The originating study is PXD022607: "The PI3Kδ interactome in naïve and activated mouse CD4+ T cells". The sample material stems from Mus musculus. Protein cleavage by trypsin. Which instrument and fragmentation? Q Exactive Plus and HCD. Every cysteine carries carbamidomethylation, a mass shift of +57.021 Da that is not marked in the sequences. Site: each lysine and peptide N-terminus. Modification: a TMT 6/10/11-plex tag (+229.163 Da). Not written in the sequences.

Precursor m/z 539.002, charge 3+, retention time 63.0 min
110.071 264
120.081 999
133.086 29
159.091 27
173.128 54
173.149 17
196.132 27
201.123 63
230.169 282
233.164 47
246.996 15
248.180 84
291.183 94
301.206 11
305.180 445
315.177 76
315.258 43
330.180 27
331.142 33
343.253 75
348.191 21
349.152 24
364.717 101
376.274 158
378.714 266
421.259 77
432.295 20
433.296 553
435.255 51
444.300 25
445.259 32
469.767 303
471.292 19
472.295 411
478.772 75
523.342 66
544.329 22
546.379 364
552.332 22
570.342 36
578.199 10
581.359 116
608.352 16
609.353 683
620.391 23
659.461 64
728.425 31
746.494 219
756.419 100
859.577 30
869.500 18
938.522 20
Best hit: IEHFISILGK (confidence 99%)
Modified residues: only the fixed ones
Chemical formula: C71[13C]8H129N15[15N]2O18
Theoretical neutral mass: 1613.9911 Da
Explained intensity: 86%
Cleavages seen: 9 of 9
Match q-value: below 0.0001
Neutral mass: 1613.984 Da
Peaks accounted for:
110.071  H immonium
120.081  F immonium
173.128  internal IS-CO
201.123  internal IS
230.169  cleaved tag
305.180  b3++
315.258  a1
330.180  internal FIS-H2O
343.253  b1
348.191  internal FIS
376.274  y1
378.714  b4++
433.296  y2
435.255  b5++
444.300  a2
469.767  b6-H2O++
472.295  b2
478.772  b6++
546.379  y3
581.359  a3
609.353  b3
659.461  y4
728.425  a4
746.494  y5
756.419  b4
859.577  y6
869.500  b5
938.522  b6-H2O